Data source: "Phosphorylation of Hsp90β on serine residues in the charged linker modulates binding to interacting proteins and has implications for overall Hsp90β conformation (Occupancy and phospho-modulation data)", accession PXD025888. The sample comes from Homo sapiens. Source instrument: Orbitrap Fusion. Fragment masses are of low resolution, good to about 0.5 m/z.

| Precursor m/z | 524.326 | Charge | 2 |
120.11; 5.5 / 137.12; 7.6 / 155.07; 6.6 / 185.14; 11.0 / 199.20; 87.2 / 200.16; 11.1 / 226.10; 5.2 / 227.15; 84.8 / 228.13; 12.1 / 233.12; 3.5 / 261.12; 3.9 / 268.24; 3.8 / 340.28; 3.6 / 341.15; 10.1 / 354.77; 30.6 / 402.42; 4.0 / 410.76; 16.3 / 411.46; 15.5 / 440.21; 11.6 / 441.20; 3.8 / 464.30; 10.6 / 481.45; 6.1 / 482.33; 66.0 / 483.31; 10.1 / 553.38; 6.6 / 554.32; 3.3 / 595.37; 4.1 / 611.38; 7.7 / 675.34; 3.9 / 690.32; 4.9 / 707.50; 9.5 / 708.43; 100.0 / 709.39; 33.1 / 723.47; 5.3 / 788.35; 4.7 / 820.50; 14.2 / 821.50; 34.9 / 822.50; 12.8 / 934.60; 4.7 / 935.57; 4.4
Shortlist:
1. ILLPEPSIR(+10): 0.99
PTMs: a heavy SILAC label on R9 | Monoisotopic mass: 1046.6363 Da | Intensity explained: 76% | Organism: Homo sapiens | Order taken from the database: P6-I8
Interpreted peaks: 185.14 = y1, 482.33 = y4, 611.38 = y5, 708.43 = y6, 354.77 = y6++, 821.50 = y7, 411.46 = y7++, 934.60 = y8, 227.15 = b2, 340.28 = b3, 464.30 = y4-H2O, 690.32 = y6-H2O, 199.20 = a2, 483.31 = y4 13C, 709.39 = y6 13C, 822.50 = y7 13C